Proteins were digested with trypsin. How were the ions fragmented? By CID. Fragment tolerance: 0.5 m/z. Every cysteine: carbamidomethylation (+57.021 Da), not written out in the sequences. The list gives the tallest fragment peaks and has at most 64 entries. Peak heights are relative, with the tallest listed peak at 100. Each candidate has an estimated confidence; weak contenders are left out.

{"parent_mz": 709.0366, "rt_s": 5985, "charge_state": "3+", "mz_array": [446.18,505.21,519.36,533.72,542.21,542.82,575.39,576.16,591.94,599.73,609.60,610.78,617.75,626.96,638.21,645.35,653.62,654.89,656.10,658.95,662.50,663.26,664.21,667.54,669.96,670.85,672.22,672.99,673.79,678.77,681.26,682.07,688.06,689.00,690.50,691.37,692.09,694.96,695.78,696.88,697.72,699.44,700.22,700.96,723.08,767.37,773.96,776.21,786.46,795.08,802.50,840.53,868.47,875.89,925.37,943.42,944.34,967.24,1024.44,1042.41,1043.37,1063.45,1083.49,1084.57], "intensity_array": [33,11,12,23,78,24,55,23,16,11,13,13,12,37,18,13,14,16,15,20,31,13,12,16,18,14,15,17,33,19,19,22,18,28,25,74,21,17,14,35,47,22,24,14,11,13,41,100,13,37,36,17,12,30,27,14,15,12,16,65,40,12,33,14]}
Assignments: 446.18 is y4; 575.39 is y5 +E; 802.50 is y7 +NL; 1083.49 is y10 +PLA; 542.21 is y10++; 591.94 is y11++ +V; 723.08 is y13++ +FD; 795.08 is y15++ +GS; 868.47 is y16++ +F; 681.26 is b6; 943.42 is b8 +FD; 1042.41 is b9 +V; 626.96 is b11++ +PL; 662.50 is b12++ +A; 776.21 is b14++ +NL; 840.53 is b15++ +E; 875.89 is b16++ +A; 925.37 is b8-H2O or y17++; 1043.37 is b9 isotope; 1084.57 is y10 isotope
Plausible peptides:
1. EFLFGSFDVPLANLEASLR	0.99
Modified residues: none
Formula: C99H149N23O29
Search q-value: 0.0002
Precursor neutral mass: 2124.088 Da
Residues the ladder does not order: E1-L3, G5-S6, F7-D8, P10-L11, N13-L14, S17-R19